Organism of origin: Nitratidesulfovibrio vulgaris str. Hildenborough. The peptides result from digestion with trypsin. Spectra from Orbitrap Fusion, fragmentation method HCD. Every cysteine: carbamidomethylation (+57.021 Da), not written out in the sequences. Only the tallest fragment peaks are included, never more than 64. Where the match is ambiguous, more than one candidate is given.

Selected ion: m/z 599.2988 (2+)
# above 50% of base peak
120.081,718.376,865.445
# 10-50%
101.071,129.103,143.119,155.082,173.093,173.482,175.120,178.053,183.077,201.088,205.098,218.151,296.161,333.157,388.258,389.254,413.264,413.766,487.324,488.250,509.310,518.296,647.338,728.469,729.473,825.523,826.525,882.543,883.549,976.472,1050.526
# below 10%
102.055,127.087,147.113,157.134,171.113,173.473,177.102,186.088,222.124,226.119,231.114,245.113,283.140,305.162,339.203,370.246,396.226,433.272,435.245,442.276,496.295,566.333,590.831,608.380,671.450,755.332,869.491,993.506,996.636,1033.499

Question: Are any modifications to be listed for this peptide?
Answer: No, nothing to report.

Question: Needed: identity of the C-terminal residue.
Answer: Arginine [R].

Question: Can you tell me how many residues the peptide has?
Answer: The peptide has 10 residues.

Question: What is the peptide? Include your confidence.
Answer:
* FGQFAEETLR (99%)

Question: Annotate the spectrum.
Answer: 175.120 y1, 389.254 y3, 518.296 y4, 647.338 y5, 718.376 y6, 865.445 y7, 993.506 y8, 1050.526 y9, 205.098 b2, 333.157 b3, 976.472 y8-NH3, 488.250 y8-H2O^2+, 1033.499 y9-NH3, 177.102 a2, 305.162 a3, 186.088 internal-GQ, 101.071 Q immonium, 102.055 E immonium, 120.081 F immonium
Probable second peptide in the scan: EALGPGAIVAVAK [z=2] - 147.113 y1, 201.088 b2, 218.151 y2, 388.258 y4, 487.324 y5, 671.450 y7, 728.469 y8, 825.523 y9, 882.543 y10